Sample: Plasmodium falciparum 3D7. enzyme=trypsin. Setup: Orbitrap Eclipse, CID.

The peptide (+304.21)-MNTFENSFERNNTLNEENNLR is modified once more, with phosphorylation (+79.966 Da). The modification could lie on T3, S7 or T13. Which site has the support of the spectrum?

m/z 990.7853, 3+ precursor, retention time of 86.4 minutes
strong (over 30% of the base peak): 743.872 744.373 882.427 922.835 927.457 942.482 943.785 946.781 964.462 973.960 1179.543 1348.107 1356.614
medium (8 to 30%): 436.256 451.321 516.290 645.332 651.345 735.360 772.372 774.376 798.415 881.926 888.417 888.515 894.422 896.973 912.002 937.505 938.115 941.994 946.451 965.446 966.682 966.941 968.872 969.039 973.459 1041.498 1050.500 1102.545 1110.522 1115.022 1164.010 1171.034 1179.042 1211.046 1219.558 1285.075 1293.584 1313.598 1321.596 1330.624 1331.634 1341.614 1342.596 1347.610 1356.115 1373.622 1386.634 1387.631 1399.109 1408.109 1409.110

The modification is on S7: (+304.21)-MNTFENS(+79.97)FERNNTLNEENNLR. For b4 at 798.415, b5 at 927.457 and b6 at 1041.498, S7 gives a match and placement on T3 gives none. Looking at y12(2+) at 743.872, y14(2+) at 881.926 and y11 at 1330.624, the match is with S7, not with T13.

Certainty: very strong
Peak identities: 436.26 -> b1; 516.29 -> y4; 645.33 -> y5; 651.35 -> b3; 735.36 -> y12-NH3(2+); 743.87 -> y12(2+); 744.37 -> y12(2+) iso1; 774.38 -> y6; 798.42 -> b4; 881.93 -> y14(2+); 882.43 -> y14(2+) iso1; 888.42 -> y7; 927.46 -> b5; 973.46 -> y16-H3PO4(2+); 973.96 -> y16-H3PO4(2+) iso1; 1041.50 -> b6; 1102.55 -> y9; 1110.52 -> b7-H3PO4; 1179.04 -> b17-H3PO4(2+); 1313.60 -> y11-NH3; 1330.62 -> y11; 1331.63 -> y11 iso1; 1386.63 -> b9-H3PO4; 1387.63 -> b9-H3PO4 iso1